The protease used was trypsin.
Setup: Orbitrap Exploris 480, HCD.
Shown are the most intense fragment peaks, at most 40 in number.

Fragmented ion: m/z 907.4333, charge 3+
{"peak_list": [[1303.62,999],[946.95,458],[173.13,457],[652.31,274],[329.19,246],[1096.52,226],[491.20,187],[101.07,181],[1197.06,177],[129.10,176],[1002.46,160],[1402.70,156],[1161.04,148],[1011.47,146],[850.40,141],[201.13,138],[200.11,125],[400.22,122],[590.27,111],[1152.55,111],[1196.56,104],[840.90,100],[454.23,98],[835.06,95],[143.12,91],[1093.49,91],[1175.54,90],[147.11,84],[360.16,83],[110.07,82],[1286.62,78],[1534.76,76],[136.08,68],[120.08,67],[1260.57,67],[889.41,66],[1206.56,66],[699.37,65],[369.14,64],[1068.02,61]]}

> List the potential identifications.
1. SIQAEGIEPDFMVPLQDTESDRDK: secure, 99%

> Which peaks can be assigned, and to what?
101.07 is imm(Q); 120.08 is imm(F); 129.10 is y1-H2O; 147.11 is y1; 173.13 is a2; 200.11 is int. QA; 201.13 is b2; 329.19 is b3; 360.16 is int. PDF; 400.22 is b4; 454.23 is int. PLQD; 491.20 is int. PDFM; 590.27 is int. PDFMV; 652.31 is y11²⁺; 699.37 is b7; 840.90 is y14²⁺; 850.40 is y7; 889.41 is y15-H2O²⁺; 946.95 is y16²⁺; 1002.46 is y17-H2O²⁺; 1011.47 is y17²⁺; 1068.02 is y18²⁺; 1093.49 is y9; 1096.52 is y19²⁺; 1152.55 is y20-NH3²⁺; 1161.04 is y20²⁺; 1196.56 is y21²⁺; 1197.06 is y21²⁺ M+1; 1206.56 is y10; 1260.57 is y22²⁺; 1286.62 is y11-NH3; 1303.62 is y11; 1402.70 is y12

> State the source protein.
Peptidase S41 (C3Y92_08040, A0A4V0YQR1, Solidesulfovibrio carbinolicus), residues 345 to 368.